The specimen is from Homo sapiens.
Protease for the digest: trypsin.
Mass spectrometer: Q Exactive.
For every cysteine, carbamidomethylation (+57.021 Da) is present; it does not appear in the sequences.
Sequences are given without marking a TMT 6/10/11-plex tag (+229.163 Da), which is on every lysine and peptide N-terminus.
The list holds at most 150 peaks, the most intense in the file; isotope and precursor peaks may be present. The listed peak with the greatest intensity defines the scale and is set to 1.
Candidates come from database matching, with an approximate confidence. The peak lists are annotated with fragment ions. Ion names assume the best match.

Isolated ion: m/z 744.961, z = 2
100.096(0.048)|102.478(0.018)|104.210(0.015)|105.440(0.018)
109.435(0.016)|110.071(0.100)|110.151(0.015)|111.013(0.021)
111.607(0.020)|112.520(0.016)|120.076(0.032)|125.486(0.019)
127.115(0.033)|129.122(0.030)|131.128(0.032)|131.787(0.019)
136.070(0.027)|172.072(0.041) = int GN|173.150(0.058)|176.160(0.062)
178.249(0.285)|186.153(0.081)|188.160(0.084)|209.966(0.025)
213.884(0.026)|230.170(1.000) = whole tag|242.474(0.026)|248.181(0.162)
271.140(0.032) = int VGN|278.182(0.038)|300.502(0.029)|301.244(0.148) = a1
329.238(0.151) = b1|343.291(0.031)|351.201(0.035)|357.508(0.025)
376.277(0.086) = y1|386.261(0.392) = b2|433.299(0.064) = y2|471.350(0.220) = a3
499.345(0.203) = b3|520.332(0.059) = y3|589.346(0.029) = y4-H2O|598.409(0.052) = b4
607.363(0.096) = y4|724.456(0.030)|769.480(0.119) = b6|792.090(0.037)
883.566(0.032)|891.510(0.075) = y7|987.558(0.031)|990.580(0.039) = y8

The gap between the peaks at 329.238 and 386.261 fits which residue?
Observed difference: 57.023. Matching residue: glycine (G). Residue mass: 57.021.

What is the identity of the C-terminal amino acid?
Lysine, written K.

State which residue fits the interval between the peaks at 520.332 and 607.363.
The gap comes to 87.031. The residue that fits is serine (S), residue mass 87.032.

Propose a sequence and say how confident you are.
1. VGIVGNLSSGK - 99%

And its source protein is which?
Arf-GAP with GTPase, ANK repeat and PH domain-containing protein 3 (AGAP3, Q96P47), residues 94 to 104.